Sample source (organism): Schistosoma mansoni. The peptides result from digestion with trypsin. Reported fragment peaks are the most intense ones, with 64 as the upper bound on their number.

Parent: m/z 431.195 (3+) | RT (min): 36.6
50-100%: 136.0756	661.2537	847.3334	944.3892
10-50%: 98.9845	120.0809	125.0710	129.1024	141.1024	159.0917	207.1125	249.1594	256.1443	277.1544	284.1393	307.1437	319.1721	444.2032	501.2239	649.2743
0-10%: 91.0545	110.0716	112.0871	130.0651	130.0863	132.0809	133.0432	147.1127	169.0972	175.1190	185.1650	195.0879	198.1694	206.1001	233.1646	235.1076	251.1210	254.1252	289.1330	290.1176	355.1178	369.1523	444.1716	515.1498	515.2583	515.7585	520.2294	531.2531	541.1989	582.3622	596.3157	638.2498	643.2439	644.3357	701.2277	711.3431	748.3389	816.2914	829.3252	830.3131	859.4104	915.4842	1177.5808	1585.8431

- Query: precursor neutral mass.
  Multiplying (m/z − 1.00728) by 3 gives a neutral mass of 1290.563 Da.

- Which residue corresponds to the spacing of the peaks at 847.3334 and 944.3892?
  The peaks are 97.0558 apart, matching proline (P) with residue mass 97.0528.

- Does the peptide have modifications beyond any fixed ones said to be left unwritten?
  The answer is yes: carbamidomethylation on C6 and carbamidomethylation on C9.

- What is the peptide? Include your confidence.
  LYAPWC[Carbamidomethyl]GHC[Carbamidomethyl]K
How sure: confident

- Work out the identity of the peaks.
  136.0756 (immonium Y) | 847.3334 (y6) | 944.3892 (y7) | 661.2537 (y5) | 249.1594 (a2) | 307.1437 (y2) | 501.2239 (y4) | 256.1443 (internal-PW-28) | 284.1393 (internal-PW) | 159.0917 (immonium W) | 207.1125 (internal-YA-28) | 141.1024 (internal-AP-28) | 277.1544 (b2) | 129.1024 (y1-18) | 444.2032 (y3) | 355.1178 (internal-C[Carbamidomethyl]GH) | 147.1127 (y1) | 169.0972 (internal-AP) | 110.0716 (immonium H) | 638.2498 (internal-PWC[Carbamidomethyl]GH) | 235.1076 (internal-YA) | 130.0863 (y1-17) | 289.1330 (y2-18) | 133.0432 (immonium C(cam)) | 515.1498 (internal-C[Carbamidomethyl]GHC[Carbamidomethyl]) | 541.1989 (internal-WC[Carbamidomethyl]GH) | 195.0879 (internal-GH) | 830.3131 (y6-17) | 444.1716 (internal-PWC[Carbamidomethyl]) | 290.1176 (y2-17)

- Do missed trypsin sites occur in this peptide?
  There are none.

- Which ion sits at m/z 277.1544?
  At m/z 277.1544 the ion is b2, which denotes the first 2 residues (LY), charge 1+.

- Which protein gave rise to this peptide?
  Protein disulfide-isomerase (G4LYC3), residues 386 to 395; the same sequence is also encoded elsewhere (other genes: 1).